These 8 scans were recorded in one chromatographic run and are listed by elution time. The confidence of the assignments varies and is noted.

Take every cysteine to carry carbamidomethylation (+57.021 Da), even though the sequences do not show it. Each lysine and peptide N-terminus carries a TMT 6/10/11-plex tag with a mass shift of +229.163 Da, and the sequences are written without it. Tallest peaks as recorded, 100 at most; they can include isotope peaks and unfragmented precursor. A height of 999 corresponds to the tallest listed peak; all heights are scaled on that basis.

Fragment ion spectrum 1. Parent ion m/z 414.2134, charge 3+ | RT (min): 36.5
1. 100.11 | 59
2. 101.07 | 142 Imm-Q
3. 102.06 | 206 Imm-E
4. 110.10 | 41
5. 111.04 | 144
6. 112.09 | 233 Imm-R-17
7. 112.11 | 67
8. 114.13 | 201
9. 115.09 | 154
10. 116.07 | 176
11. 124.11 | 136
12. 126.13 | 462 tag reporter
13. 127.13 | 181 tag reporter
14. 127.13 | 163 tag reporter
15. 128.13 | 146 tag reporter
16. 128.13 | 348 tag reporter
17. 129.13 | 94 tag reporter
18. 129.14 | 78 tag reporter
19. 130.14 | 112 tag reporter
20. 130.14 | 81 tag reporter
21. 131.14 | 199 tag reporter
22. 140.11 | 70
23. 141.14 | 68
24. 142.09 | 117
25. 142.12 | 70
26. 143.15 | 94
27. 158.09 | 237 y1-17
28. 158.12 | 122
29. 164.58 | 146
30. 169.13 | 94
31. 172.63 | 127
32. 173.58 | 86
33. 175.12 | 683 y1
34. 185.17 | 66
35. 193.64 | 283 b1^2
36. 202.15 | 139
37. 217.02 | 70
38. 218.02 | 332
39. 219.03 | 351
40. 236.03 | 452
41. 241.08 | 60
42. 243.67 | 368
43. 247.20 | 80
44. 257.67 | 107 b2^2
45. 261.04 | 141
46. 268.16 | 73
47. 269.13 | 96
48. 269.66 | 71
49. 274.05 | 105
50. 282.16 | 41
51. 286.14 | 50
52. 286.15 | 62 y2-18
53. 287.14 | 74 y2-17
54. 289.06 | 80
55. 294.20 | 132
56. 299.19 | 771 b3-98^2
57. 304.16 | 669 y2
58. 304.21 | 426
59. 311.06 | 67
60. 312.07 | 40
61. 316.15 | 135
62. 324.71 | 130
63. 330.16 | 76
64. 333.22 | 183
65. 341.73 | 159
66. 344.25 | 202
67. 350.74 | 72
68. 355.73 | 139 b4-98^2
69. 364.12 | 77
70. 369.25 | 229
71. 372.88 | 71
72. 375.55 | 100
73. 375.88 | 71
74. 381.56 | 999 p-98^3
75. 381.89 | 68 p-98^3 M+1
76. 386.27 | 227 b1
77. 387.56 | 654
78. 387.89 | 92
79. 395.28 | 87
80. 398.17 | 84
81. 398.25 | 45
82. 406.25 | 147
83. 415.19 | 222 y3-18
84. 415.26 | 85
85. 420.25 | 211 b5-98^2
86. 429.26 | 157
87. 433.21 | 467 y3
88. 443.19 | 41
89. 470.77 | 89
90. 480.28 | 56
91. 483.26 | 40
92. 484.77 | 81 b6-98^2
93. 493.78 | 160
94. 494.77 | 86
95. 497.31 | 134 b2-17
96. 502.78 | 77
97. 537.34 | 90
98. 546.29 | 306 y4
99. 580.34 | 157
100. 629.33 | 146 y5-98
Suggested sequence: RQT[Phospho]IEER (99%)
Mods: phosphorylation on T3 | Error: +0.7 ppm | Explained intensity: 48% | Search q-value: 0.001

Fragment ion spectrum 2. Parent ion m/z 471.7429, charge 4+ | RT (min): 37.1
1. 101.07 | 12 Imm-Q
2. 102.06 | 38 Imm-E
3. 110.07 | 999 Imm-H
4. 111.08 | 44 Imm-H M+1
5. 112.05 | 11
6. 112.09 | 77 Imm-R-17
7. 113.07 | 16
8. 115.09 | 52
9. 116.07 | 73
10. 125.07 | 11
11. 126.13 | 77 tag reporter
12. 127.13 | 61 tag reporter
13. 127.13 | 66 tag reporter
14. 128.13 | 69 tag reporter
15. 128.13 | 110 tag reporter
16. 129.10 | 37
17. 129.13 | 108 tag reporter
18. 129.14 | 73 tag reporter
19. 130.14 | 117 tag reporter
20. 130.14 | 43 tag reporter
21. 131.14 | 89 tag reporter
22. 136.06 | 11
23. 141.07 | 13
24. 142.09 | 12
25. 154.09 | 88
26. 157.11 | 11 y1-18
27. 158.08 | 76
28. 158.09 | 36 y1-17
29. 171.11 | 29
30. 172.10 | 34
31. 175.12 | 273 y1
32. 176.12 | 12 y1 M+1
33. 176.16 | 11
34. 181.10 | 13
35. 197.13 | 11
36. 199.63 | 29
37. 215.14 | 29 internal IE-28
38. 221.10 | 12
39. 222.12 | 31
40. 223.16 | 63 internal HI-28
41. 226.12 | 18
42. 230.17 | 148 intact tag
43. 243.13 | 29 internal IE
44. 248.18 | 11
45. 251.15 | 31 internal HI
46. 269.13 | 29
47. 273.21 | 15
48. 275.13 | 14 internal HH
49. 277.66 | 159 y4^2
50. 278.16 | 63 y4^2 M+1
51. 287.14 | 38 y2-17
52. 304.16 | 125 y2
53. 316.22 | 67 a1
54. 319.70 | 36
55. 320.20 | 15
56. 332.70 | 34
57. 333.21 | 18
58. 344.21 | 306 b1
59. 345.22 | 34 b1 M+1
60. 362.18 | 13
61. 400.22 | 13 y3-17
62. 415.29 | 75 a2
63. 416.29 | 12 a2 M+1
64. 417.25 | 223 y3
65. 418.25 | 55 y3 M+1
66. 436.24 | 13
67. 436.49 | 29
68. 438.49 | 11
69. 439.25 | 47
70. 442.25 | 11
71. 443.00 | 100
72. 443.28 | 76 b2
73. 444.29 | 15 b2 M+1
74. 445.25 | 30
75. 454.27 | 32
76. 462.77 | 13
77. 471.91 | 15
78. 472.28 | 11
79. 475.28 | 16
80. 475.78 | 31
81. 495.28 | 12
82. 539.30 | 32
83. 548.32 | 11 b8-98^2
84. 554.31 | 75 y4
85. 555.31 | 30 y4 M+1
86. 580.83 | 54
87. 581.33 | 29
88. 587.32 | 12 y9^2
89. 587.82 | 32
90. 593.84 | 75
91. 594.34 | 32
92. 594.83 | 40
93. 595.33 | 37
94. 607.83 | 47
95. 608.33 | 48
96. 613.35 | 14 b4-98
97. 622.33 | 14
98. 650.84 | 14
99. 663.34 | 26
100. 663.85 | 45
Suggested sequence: NVTS[Phospho]PTRQHHIER (80%); else NVT[Phospho]SPTRQHHIER (15%)
The site of the modification is ambiguous.

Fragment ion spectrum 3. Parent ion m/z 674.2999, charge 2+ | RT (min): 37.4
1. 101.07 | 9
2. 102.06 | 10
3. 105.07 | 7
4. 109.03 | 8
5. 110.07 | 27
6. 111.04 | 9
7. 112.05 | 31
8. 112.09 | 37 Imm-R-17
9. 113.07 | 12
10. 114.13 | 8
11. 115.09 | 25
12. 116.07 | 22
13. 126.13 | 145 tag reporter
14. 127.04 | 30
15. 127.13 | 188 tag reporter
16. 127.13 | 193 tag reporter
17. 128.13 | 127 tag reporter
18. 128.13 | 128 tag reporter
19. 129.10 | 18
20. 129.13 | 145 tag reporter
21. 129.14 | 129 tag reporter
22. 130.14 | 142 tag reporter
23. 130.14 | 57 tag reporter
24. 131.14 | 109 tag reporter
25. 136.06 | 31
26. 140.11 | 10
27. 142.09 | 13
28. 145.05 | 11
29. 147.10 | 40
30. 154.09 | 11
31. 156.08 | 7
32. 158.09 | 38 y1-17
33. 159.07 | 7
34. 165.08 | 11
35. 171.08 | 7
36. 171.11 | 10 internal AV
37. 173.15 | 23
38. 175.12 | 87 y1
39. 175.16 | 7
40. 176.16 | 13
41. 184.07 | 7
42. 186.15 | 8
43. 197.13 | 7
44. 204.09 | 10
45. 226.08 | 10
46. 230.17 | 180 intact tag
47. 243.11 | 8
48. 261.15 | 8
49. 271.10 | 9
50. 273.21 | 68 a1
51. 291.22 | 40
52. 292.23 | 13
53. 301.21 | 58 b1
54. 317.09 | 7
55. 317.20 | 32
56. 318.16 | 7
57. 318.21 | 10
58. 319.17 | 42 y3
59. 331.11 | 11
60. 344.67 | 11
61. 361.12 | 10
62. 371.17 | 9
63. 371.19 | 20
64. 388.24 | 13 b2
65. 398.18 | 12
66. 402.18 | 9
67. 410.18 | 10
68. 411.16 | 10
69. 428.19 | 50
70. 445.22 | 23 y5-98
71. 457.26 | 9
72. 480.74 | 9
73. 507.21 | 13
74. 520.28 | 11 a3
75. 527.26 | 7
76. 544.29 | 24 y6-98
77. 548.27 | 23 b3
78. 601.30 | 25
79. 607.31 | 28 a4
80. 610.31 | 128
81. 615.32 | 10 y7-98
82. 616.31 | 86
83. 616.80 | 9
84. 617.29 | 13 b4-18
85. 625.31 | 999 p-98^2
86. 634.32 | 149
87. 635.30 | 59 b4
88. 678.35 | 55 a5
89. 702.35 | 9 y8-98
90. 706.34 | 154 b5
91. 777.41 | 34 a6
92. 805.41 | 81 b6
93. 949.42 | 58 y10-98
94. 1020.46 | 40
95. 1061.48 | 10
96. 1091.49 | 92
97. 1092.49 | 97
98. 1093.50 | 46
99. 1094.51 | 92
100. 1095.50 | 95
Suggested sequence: ASCSAVGS[Phospho]GSR (95%)
Mods: phosphorylation on S8 | Error: -0.0 ppm | Explained intensity: 68% | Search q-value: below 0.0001

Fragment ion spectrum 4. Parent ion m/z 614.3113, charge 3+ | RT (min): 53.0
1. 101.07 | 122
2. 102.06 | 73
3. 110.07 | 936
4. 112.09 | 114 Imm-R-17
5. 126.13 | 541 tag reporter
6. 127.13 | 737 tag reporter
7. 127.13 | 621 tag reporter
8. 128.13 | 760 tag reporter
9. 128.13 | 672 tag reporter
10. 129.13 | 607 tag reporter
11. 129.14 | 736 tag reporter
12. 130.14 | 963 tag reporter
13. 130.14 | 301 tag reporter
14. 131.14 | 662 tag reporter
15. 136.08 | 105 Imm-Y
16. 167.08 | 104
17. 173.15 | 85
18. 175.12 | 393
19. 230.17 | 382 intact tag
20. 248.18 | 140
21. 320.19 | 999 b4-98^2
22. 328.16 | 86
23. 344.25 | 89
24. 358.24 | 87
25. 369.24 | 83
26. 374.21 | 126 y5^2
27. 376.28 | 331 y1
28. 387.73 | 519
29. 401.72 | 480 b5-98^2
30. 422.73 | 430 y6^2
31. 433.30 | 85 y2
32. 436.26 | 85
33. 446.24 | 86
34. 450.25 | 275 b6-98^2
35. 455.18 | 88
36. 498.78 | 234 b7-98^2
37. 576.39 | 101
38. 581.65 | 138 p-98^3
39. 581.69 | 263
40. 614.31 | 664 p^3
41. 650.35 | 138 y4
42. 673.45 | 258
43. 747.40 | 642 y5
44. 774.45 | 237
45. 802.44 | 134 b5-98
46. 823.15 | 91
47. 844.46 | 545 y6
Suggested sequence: RSPS[Phospho]YPPPGCGK (75%); else RS[Phospho]PSYPPPGCGK (25%)
The site of the modification is ambiguous.

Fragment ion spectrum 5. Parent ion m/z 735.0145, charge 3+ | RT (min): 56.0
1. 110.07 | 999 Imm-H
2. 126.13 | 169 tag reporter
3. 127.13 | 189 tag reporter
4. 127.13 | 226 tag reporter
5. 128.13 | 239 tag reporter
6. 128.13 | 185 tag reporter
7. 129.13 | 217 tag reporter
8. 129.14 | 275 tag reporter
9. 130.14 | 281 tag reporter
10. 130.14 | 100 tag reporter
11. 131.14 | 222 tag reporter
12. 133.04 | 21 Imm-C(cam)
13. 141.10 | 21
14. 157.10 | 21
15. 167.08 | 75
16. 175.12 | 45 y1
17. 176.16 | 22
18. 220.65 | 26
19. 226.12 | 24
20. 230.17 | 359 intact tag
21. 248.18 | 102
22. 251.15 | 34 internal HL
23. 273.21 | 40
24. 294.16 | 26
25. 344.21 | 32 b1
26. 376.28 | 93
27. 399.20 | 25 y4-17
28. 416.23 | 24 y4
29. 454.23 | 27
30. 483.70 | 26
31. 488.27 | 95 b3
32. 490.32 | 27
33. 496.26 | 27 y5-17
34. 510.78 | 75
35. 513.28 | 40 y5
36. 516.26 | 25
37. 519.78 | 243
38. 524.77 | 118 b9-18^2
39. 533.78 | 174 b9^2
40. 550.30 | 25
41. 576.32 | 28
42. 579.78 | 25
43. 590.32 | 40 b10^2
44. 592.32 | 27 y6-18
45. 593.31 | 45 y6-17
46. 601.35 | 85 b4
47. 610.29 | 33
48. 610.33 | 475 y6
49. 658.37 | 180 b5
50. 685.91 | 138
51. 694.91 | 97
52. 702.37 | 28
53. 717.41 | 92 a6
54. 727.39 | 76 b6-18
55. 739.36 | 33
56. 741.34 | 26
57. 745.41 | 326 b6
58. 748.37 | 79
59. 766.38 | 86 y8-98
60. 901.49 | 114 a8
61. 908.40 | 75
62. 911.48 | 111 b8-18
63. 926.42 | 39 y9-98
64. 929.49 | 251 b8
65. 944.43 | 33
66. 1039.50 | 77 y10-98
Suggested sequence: NSGLGSPSHLCSS[Phospho]PPGPSR (90%); else NSGLGSPSHLCS[Phospho]SPPGPSR (10%)
The site of the modification is ambiguous.
Mods: phosphorylation on S13 | Error: +5.7 ppm | Explained intensity: 80%

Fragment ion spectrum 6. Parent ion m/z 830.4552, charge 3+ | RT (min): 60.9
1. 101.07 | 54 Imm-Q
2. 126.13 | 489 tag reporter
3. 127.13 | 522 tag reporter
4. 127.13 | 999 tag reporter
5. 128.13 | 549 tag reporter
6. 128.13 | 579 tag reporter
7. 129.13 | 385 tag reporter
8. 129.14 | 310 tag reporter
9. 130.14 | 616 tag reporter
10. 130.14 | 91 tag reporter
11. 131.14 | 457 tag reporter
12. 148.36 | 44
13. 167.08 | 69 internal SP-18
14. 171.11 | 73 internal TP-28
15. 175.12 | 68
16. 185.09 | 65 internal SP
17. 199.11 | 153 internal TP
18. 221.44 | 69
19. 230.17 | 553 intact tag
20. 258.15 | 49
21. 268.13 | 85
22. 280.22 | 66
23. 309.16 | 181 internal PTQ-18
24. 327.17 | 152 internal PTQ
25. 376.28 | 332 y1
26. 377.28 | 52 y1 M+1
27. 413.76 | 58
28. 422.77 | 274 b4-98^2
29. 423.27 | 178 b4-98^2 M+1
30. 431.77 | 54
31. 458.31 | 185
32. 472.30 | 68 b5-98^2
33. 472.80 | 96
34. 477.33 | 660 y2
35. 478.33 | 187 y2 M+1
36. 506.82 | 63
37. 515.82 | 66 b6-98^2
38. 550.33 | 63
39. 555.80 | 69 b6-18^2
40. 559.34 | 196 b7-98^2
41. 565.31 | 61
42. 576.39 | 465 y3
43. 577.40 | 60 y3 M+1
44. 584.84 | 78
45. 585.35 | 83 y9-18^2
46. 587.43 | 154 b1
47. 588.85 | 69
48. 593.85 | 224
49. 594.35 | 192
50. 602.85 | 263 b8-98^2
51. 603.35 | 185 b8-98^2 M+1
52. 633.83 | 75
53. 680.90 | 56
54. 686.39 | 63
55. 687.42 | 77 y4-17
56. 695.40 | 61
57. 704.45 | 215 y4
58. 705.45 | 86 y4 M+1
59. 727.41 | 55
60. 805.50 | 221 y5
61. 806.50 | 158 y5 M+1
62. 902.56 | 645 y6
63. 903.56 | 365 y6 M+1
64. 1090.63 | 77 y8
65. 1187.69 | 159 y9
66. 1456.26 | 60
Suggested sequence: KTSS[Phospho]VSSSPSTPTQVTK (60%); else KTS[Phospho]SVSSSPSTPTQVTK (30%)
The site of the modification is ambiguous.

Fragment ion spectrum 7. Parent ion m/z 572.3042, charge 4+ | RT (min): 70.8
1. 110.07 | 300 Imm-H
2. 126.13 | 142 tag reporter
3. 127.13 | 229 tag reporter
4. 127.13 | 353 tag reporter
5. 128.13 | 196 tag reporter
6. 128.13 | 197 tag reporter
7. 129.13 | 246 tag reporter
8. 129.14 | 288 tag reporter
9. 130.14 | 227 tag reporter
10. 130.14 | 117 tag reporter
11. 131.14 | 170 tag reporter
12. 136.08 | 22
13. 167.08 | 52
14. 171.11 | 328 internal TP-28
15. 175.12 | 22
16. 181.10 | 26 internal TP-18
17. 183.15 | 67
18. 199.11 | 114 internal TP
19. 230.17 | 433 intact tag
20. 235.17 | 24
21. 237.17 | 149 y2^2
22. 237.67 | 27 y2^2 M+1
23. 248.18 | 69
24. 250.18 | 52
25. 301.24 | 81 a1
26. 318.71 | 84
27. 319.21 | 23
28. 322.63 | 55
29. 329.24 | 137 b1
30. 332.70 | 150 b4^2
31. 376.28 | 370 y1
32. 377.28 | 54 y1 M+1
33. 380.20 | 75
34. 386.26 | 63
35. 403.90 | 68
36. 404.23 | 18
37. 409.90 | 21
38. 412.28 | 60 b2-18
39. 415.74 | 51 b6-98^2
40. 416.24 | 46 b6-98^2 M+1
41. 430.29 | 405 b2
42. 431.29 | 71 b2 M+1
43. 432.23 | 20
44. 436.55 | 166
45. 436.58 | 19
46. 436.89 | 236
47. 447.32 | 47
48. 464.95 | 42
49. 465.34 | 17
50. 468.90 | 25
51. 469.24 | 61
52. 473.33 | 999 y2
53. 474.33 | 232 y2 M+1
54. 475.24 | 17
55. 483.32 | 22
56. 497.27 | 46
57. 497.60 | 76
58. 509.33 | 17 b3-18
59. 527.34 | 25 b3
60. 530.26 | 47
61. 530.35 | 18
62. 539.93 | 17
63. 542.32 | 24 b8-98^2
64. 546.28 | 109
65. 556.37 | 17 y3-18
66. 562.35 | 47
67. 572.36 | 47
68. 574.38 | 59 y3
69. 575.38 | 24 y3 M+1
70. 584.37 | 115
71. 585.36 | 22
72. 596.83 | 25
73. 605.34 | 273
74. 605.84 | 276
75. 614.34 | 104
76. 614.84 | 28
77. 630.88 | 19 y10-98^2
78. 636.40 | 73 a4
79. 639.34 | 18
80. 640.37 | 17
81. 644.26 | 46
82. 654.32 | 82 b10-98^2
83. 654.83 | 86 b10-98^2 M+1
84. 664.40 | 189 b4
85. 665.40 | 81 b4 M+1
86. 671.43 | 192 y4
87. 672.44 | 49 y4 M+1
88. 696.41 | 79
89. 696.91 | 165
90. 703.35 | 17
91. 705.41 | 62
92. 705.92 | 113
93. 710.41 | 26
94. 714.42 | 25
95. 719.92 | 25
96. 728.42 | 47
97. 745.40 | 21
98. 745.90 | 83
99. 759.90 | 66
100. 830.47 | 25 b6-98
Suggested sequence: VTPHPS[Phospho]PRGS[Phospho]PLPTPK (99%)
Mods: phosphorylation on S6 and phosphorylation on S10 | Error: +6.0 ppm | Explained intensity: 68% | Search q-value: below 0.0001

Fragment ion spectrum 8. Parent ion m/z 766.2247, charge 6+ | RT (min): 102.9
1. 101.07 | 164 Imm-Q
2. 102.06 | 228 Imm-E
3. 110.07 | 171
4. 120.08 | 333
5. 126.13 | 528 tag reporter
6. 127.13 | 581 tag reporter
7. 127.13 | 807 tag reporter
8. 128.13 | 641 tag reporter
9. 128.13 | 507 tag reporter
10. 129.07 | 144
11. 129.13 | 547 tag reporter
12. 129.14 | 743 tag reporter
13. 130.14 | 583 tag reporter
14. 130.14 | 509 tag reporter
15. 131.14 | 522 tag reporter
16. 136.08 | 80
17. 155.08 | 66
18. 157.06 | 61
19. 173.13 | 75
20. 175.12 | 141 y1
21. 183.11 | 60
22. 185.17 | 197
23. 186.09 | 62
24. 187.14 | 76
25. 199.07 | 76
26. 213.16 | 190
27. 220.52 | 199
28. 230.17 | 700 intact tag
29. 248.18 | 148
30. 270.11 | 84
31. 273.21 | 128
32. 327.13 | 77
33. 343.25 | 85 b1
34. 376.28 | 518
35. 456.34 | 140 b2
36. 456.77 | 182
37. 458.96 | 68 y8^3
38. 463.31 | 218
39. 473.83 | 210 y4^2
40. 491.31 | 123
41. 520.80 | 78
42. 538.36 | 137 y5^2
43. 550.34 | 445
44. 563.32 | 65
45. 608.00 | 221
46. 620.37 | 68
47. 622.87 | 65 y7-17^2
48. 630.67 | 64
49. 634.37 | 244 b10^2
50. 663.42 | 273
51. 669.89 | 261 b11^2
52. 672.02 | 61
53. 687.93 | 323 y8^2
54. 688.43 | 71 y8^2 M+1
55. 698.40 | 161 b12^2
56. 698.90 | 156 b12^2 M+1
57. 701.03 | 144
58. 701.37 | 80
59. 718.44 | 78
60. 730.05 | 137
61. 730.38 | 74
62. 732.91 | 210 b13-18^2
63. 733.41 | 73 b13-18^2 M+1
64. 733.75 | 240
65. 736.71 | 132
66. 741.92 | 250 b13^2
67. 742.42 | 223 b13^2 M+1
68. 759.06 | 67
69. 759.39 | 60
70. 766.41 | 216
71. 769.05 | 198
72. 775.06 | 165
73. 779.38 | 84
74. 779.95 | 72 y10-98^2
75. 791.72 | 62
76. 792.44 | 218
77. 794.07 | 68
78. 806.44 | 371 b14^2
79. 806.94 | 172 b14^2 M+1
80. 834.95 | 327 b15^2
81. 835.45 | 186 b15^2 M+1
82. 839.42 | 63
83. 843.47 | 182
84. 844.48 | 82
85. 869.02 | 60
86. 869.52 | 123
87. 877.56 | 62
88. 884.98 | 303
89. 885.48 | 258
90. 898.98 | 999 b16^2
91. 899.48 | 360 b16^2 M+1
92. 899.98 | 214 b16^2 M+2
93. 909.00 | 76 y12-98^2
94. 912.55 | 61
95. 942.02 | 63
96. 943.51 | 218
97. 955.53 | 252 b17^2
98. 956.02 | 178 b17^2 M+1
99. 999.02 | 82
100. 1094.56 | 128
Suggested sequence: LIAASSRPNQAGSEGQLVLSSSQS[Phospho]EES[Phospho]DLGEEGKKR (30%); else LIAASSRPNQAGSEGQLVLSS[Phospho]SQSEES[Phospho]DLGEEGKKR (20%); else LIAASSRPNQAGSEGQLVLSSS[Phospho]QSEES[Phospho]DLGEEGKKR (20%); else LIAASSRPNQAGSEGQLVLS[Phospho]SSQSEES[Phospho]DLGEEGKKR (20%)
The site of the modification is ambiguous.

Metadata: Taxon: Mus musculus. Protease used: trypsin. The peptide ions were fragmented by HCD.